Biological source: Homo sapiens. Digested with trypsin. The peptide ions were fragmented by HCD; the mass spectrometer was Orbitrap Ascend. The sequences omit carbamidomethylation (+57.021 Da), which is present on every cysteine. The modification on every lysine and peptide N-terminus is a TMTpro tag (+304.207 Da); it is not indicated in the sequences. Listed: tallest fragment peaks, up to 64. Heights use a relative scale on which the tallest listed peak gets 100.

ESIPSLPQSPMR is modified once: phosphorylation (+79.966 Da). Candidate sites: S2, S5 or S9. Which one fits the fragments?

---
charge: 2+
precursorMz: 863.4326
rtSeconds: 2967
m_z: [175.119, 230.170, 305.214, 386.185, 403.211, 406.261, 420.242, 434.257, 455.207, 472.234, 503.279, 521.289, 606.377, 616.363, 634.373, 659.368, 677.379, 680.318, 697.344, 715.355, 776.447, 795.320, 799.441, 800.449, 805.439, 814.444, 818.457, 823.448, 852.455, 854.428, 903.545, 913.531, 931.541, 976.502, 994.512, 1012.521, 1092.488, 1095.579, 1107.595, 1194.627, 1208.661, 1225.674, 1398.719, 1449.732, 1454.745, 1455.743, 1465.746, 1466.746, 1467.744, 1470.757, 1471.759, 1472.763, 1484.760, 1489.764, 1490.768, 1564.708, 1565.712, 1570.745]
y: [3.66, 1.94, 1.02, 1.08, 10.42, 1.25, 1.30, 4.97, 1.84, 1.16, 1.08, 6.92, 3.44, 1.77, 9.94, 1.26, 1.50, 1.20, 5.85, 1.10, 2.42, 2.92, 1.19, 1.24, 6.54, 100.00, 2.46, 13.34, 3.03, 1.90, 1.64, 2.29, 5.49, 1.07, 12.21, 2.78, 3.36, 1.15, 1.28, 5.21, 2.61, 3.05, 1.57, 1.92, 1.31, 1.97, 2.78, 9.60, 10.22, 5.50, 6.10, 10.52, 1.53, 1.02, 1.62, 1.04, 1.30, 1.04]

The peptide is ESIPSLPQS(+79.97)PMR; the site is S9. y6 at 795.320, b5 at 818.457 and b6 at 931.541 will fit S9 but will not fit S5. b2 at 521.289, b3 at 634.373 and b6 at 931.541 will fit S9 but will not fit S2.

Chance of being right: 99%
Assigned peaks: 175.119 [y1], 305.214 [cleaved tag], 386.185 [y3-NH3], 403.211 [y3], 406.261 [a1], 434.257 [b1], 472.234 [y4-H3PO4], 503.279 [b2-H2O], 521.289 [b2], 606.377 [a3], 616.363 [b3-H2O], 634.373 [b3], 697.344 [y6-H3PO4], 795.320 [y6], 800.449 [b5-H2O], 814.444 [prec-H3PO4^2], 818.457 [b5], 854.428 [prec-H2O^2], 903.545 [a6], 913.531 [b6-H2O], 931.541 [b6], 994.512 [y9-H3PO4], 1092.488 [y9], 1107.595 [y10-H3PO4], 1194.627 [y11-H3PO4], 1225.674 [b9-H3PO4]